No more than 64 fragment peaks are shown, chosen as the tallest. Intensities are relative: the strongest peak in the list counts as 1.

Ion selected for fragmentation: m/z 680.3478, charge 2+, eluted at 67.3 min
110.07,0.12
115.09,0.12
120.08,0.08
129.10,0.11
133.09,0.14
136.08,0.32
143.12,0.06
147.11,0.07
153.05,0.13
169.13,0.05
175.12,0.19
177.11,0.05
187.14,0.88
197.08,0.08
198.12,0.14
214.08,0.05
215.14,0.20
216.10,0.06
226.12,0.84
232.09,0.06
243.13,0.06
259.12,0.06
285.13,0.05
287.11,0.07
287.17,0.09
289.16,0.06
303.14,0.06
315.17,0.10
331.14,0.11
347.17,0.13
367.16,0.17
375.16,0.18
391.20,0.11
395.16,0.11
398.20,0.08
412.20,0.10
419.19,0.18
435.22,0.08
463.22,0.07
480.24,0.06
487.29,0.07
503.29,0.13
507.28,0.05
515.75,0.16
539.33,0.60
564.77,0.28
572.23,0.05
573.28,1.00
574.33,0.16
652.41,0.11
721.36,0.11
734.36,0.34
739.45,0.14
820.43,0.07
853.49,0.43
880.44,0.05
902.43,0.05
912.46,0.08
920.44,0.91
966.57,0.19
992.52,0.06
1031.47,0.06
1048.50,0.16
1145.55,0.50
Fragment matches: 175.12 = y1, 289.16 = y2, 503.29 = y4, 574.33 = y5, 734.36 = y6, 920.44 = y7, 1048.50 = y8, 1145.55 = y9, 573.28 = y9 2+, 215.14 = b2, 902.43 = y7-H2O, 1031.47 = y8-NH3, 515.75 = y8-H2O 2+, 564.77 = y9-NH3 2+, 187.14 = a2, 198.12 = internal-PQ-CO, 226.12 = internal-PQ, 412.20 = internal-PQW, 572.23 = internal-PQWC(cam)
Plausible peptides: {"TIPQWC(cam)ATINR": 0.99}
Formula: C59H94N18O17S
Calculated monoisotopic mass: 1358.6765 Da
Species: Phaffia rhodozyma
Measured neutral mass: 1358.681 Da
Stretches of unproven order: T1-I2, T8-I9

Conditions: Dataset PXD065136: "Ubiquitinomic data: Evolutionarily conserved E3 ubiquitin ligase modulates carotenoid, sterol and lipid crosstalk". Taxonomy: Phaffia rhodozyma. The sample: strain: CBS 6938; material: cells; time: 12 h culture; extract: K-ε-GG ubiquitin remnant peptide enrichment. Peptides were produced with trypsin as the protease. Data were collected with HCD fragmentation on Q Exactive HF-X.